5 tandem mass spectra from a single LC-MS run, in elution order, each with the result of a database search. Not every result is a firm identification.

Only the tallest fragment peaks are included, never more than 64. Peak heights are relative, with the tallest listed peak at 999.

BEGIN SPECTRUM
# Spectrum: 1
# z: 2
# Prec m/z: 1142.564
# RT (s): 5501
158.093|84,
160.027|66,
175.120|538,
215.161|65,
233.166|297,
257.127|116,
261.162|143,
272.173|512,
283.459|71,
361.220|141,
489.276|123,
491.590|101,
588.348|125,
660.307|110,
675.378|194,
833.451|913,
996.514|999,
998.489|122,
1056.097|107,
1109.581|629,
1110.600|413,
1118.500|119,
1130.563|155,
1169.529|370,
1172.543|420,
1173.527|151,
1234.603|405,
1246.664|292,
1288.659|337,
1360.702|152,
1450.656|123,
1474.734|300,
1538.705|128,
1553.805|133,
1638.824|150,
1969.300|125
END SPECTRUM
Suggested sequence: FIEAGQYNNHLYGTSVQSVR as its M+1 isotope
P(correct): 90%
Organism: Homo sapiens
Explained peaks:
y9	996.514
y8	833.451
y10	1109.581
y1	175.120
y13	1474.734
a2	233.166
y11	1246.664
y6	675.378
y12	1360.702
b2	261.162
y3	361.220
y5	588.348
y4	489.276
b12	1450.656
internal AGQ	257.127
y1-NH3	158.093

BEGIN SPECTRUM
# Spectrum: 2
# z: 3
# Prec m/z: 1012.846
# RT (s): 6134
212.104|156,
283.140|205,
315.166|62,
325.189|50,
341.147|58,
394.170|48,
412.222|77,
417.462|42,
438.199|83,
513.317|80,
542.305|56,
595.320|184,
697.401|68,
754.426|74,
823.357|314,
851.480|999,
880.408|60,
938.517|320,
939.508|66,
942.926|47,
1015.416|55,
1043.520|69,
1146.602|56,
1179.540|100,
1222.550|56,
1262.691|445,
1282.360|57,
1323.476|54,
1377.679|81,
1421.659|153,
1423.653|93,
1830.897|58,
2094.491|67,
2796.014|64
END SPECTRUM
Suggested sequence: ALQPGQPGTTPPQDAAQDPNLSPGPSPAVAR as its M+1 isotope
P(correct): 45%
Could also be: ALQPGQPGTTPPQ[+0.9840]DAAQDPNLSPGPSPAVAR [10%]; ALQPGQPGTTPPQDAAQ[+0.9840]DPNLSPGPSPAVAR [5%]
Explained peaks for the leading candidate:
y9	851.480
y13	1262.691
y10	938.517
internal QPG	283.140
b6	595.320
internal PN	212.104
internal PPQD	438.199
y5	513.317
internal PNLS	412.222
y8	754.426
y7	697.401
internal NLS	315.166
internal PQD	341.147
internal PNL	325.189

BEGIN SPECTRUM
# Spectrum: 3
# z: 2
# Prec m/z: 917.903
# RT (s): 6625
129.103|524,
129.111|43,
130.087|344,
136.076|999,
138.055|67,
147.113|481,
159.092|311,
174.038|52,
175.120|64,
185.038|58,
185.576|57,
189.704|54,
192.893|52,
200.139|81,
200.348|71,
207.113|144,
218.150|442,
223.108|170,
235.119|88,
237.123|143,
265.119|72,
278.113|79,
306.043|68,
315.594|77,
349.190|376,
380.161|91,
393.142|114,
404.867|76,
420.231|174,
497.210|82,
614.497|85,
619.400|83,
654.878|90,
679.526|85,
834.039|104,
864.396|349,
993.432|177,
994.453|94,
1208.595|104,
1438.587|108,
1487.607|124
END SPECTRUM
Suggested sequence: FSYNDSKEWEEAMAK
P(correct): 90%
Organism: Homo sapiens
Explained peaks:
imm(Y)	136.076
y1-H2O	129.103
y1	147.113
y2	218.150
y3	349.190
y7	864.396
y1-NH3	130.087
imm(W)	159.092
y8	993.432
y4	420.231
a2	207.113
internal YND	393.142
b3-H2O	380.161
y2-H2O	200.139
internal YN	278.113

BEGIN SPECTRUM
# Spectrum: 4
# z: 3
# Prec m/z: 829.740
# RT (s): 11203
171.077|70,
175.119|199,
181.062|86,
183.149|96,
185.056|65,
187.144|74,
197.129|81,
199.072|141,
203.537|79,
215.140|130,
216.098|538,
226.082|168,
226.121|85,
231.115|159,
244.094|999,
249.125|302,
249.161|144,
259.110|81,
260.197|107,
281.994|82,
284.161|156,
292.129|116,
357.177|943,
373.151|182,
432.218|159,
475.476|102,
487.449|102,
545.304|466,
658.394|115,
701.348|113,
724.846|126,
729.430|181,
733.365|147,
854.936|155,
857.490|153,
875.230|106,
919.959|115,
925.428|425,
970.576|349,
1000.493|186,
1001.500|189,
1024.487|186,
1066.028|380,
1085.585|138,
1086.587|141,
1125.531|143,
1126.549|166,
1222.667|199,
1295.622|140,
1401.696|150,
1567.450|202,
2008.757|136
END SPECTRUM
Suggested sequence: NELMYQLEQ[+0.9840]DHDLQAILQER
P(correct): 55%
Could also be: NELMYQ[+0.9840]LEQDHDLQAILQER [15%]; NELMYQLEQDHDLQAILQER as its M+1 isotope [15%]
Organism: Homo sapiens
Explained peaks for the leading candidate:
b2	244.094
b3	357.177
a2	216.098
y4	545.304
y17++	1066.028
y8	970.576
y1	175.119
y10	1222.667
y16++	1000.493
y6	729.430
b2-H2O	226.082
y3	432.218
y14++	854.936
y7	857.490
y9 isotope	1086.587
y9	1085.585
y12-H2O++	724.846
internal YQ	292.129
y5	658.394

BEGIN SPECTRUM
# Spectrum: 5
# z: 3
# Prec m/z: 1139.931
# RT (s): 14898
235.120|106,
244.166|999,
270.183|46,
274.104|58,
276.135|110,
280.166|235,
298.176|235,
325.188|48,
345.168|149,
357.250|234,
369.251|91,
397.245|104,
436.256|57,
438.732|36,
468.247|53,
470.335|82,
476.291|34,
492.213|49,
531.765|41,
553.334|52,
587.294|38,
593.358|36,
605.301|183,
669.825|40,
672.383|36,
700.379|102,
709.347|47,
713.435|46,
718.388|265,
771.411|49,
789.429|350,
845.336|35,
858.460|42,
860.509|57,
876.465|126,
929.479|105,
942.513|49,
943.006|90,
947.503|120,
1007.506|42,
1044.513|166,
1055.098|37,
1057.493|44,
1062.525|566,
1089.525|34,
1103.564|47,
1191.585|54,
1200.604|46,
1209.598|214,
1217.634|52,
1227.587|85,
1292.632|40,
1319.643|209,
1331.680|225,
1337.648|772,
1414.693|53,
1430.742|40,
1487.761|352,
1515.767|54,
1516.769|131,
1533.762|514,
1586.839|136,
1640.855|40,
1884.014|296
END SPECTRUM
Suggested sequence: HPQELLASADFQPVPSIVGVNNNEFGWLIPK as its M+1 isotope
P(correct): 90%
Organism: Homo sapiens
Explained peaks:
y2	244.166
b12	1337.648
b10	1062.525
b14	1533.762
y13	1487.761
b7	789.429
y17	1884.014
b6	718.388
internal PSI	298.176
internal PSI-H2O	280.166
y3	357.250
y11	1331.680
b11	1209.598
b12-H2O	1319.643
b5	605.301
b10-H2O	1044.513
b3-H2O	345.168
y14	1586.839
b14-NH3	1516.769
b8	876.465
b9	947.503
internal FQ	276.135
b2	235.120
b9-H2O	929.479
internal VPSI	397.245
b6-H2O	700.379
internal IVGV	369.251
y17++ isotope	943.006
y4	470.335
internal SAD	274.104
y7	860.509
b14-H2O	1515.767
b11-H2O	1191.585
internal PQEL	468.247
internal PSIVGV	553.334
y10	1217.634
b7-H2O	771.411
b4	492.213
y17++	942.513
internal QPV	325.188
b13-NH3++	709.347
y10-NH3	1200.604
internal IVG	270.183
y6	713.435
b8-H2O	858.460
b10++	531.765
y12	1430.742
b5-H2O	587.294
b8++	438.732

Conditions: The sample comes from Homo sapiens. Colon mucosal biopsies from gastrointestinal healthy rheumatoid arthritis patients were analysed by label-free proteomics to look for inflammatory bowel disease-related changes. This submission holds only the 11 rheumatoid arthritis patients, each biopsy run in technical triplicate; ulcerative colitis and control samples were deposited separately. Sample conditions: material: colon mucosa biopsy; clinical group: rheumatoid arthritis, gastrointestinal healthy; method: label-free LC-MS/MS, Q Exactive Plus, positive DDA. The protease here was trypsin. Peptides were fragmented with HCD.